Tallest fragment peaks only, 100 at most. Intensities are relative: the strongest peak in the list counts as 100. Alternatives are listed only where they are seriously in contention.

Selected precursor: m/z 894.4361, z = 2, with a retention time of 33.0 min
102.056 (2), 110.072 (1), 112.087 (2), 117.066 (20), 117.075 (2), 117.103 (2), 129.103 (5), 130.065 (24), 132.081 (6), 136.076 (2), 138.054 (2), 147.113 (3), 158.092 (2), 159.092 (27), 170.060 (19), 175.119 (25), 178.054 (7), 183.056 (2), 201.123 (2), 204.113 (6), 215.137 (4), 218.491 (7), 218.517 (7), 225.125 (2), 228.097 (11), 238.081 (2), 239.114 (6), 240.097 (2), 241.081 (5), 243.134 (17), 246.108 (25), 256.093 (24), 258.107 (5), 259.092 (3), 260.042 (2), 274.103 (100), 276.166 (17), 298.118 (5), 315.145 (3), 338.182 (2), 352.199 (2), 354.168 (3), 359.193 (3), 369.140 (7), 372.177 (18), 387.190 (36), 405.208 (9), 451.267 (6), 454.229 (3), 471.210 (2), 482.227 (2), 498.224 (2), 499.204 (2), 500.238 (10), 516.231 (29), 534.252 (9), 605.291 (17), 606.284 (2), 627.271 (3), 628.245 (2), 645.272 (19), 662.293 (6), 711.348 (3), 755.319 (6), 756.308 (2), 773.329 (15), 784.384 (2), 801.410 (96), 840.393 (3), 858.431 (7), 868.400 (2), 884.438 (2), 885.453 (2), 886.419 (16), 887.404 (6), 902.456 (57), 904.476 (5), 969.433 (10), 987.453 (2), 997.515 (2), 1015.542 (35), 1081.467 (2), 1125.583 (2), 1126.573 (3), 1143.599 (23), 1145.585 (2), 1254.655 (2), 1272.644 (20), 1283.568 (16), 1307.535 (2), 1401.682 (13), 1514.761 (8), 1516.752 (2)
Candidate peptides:
1. [Carbamidomethyl]-SELEEQLTPVAEETR | 60%
2. SE[Carbamidomethyl]LEEQLTPVAEETR | 10%
Same sequence; the site is what is uncertain.
Precursor neutral mass: 1786.858 Da
What each peak is, taking the likeliest candidate: y1 = 175.119, y2 = 276.166, y3 = 405.208, y4 = 534.252, y5 = 605.291, y7 = 801.410, y8 = 902.456, y9 = 1015.542, y10 = 1143.599, y11 = 1272.644, y12 = 1401.682, y13 = 1514.761, b2 = 274.103, b3 = 387.190, b4 = 516.231, b5 = 645.272, b6 = 773.329, b7 = 886.419, b8 = 987.453, y1-NH3 = 158.092, y7-NH3 = 784.384, y8-H2O = 884.438, y10-H2O = 1125.583, y10-NH3 = 1126.573, b2-H2O = 256.093, b4-H2O = 498.224, b6-H2O = 755.319, b6-NH3 = 756.308, b7-H2O = 868.400, a1 = 117.066, a2 = 246.108, a3 = 359.193, int(LT) = 215.137, int(EL-H2O) = 225.125, int(EQ-H2O) = 240.097, int(EE-H2O) = 241.081, int(EL) = 243.134, int(EQ) = 258.107, int(EE) = 259.092, int(ELE-H2O) = 354.168, int(ELE) = 372.177, int(LEEQ) = 500.238, E immonium = 102.056, R-NH3 immonium = 112.087

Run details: Source species: Homo sapiens. The study characterises the protein composition of HDL particles isolated from plasma of non-diabetic hemodialysis patients and compares it with HDL from healthy potential kidney donors. Label-free quantification identifies HDL proteins that are more or less abundant in hemodialysis patients. Sample conditions: material: HDL from plasma; clinical group: hemodialysis, non-diabetic. Digestion protease: trypsin. Measured on Q Exactive.